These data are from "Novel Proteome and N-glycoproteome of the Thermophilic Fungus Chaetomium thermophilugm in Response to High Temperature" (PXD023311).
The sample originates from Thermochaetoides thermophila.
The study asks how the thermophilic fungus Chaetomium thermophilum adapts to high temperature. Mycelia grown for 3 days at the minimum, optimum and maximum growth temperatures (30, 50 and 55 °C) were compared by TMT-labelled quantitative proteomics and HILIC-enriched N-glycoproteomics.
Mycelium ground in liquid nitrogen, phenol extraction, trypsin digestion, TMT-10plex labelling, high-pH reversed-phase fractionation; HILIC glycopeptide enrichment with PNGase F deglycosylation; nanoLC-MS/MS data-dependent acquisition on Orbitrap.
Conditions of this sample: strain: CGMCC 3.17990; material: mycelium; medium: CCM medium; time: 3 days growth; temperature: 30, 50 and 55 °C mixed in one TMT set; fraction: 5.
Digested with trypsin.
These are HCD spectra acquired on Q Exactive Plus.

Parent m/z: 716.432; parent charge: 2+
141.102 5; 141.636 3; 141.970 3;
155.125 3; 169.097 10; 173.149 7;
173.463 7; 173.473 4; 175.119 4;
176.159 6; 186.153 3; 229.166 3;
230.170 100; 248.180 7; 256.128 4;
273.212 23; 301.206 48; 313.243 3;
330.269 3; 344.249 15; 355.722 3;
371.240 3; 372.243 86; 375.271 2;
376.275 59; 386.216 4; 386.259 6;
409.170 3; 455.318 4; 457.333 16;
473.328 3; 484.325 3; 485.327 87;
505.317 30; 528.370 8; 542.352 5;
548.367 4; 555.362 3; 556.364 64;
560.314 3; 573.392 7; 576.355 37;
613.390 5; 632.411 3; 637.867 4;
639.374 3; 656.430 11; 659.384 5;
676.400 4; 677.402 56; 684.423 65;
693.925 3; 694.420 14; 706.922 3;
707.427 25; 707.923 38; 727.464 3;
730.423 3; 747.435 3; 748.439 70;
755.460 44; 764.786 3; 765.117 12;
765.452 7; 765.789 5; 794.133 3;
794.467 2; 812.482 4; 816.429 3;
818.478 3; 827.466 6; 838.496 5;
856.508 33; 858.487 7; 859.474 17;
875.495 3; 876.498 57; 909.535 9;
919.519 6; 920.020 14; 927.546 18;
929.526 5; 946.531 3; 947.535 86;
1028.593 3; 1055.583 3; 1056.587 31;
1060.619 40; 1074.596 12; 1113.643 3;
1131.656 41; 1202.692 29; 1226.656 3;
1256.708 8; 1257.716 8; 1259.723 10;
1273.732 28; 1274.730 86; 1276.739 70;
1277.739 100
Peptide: (tmt)-AALAQATAEK(tmt) (confident, 99%)
Modifications: a TMT 6/10/11-plex tag on the N-terminus and a TMT 6/10/11-plex tag on K10; Monoisotopic mass: 1430.8499 Da; Intensity explained: 67%; Cleavages seen: 9 of 9; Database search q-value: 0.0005; Taxon: Chaetomium thermophilum
Fragment assignments:
230.170	whole tag
273.212	a1
301.206	b1
344.249	a2
372.243	b2
376.275	y1
457.333	a3
485.327	b3
505.317	y2
528.370	a4
556.364	b4
576.355	y3
656.430	a5
677.402	y4
684.423	b5
707.427	precursor-18^2+
707.923	precursor-17^2+
727.464	a6
730.423	y5-18
748.439	y5
755.460	b6
838.496	b7-18
856.508	b7
858.487	y6-18
859.474	y6-17
876.498	y6
909.535	b8-18
927.546	b8
929.526	y7-18
947.535	y7
1028.593	a9
1056.587	b9
1060.619	y8
1113.643	y9-18
1131.656	y9